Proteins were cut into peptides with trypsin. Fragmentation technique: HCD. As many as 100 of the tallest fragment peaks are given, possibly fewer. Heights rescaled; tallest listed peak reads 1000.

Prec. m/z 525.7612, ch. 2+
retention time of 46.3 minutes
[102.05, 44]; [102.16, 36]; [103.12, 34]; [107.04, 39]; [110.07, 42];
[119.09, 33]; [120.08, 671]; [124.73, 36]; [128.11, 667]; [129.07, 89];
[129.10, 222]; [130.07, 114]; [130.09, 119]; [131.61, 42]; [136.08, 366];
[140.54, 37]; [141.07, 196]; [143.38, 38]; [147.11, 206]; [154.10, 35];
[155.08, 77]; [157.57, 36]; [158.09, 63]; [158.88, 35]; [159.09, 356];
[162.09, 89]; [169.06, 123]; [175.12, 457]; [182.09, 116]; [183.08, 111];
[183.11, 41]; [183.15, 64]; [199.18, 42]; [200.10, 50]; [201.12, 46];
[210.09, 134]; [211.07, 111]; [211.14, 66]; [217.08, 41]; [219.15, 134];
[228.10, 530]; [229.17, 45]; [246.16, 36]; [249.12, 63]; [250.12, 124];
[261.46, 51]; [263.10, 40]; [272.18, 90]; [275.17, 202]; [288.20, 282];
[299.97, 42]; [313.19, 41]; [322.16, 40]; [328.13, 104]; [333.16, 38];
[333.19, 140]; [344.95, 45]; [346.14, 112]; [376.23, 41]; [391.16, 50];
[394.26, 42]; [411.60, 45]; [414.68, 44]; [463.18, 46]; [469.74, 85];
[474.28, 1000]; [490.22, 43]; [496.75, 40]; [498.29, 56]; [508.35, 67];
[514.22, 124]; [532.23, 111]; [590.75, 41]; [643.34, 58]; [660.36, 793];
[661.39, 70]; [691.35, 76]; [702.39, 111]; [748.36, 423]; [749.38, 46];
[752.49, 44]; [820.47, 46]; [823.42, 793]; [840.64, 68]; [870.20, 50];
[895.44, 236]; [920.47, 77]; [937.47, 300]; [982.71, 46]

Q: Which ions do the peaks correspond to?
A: 175.12 is y1 +R; 288.20 is y2 +L; 474.28 is y3 +W; 660.36 is y4 +W; 823.42 is y5 +Y; 937.47 is y6 +N; 228.10 is b2 +[Acetyl]-AN; 391.16 is b3 +Y; 158.09 is y1-NH3; 643.34 is y4-NH3; 210.09 is b2-H2O; 211.07 is b2-NH3; 200.10 is a2; 136.08 is immonium Y; 159.09 is immonium W

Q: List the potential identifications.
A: [Acetyl]-ANYWWLR [0.99]